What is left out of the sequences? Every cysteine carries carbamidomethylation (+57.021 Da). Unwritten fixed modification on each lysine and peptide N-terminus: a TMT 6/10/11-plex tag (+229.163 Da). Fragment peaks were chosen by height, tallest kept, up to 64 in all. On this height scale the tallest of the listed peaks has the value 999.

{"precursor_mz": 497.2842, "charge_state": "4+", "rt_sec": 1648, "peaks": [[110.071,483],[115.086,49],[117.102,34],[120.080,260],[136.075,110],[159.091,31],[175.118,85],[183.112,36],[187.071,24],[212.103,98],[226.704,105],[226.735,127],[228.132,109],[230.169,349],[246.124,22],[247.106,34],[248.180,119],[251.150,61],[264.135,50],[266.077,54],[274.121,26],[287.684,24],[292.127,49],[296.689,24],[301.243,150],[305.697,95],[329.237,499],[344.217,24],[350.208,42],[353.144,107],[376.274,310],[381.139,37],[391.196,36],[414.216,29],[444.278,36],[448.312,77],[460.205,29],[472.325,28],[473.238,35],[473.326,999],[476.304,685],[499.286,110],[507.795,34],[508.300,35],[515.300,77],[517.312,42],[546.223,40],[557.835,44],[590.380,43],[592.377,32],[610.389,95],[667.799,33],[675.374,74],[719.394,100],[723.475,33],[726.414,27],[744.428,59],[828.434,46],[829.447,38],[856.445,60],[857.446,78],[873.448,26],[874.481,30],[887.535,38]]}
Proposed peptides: {"VFPNGEVQYLHPK": "near certain, 99%"}
Error: -3.2 ppm
Explained intensity: 74%
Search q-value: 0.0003
Precursor neutral mass: 1985.108 Da
Order not fixed by the main ion series: P3-G5, Q8-Y9
Marked peaks:
ion	m/z
immonium H	110.07
immonium F	120.08
immonium Y	136.08
GE internal	187.07
PN internal	212.10
VQ internal	228.13
intact tag	230.17
LH internal	251.15
QY-CO internal	264.14
QY internal	292.13
a1	301.24
y3++	305.70
b1	329.24
y1	376.27
VQY internal	391.20
YLH internal	414.22
a2	448.31
y2	473.33
b2	476.30
y6-NH3++	499.29
y6++	507.80
y6++ iso1	508.30
y3-H2O	592.38
y3	610.39
y4	723.48
b5-H2O	726.41
b5	744.43
y12++	829.45
b6-NH3	856.45
b6	873.45

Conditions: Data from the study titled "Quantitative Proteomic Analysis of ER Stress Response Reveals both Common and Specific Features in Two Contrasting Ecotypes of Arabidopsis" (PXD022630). Species sampled: Arabidopsis thaliana. Conditions of this sample: material: whole seedlings. Enzymatic digestion was performed using trypsin. Fragmentation by HCD; spectra measured on Q Exactive.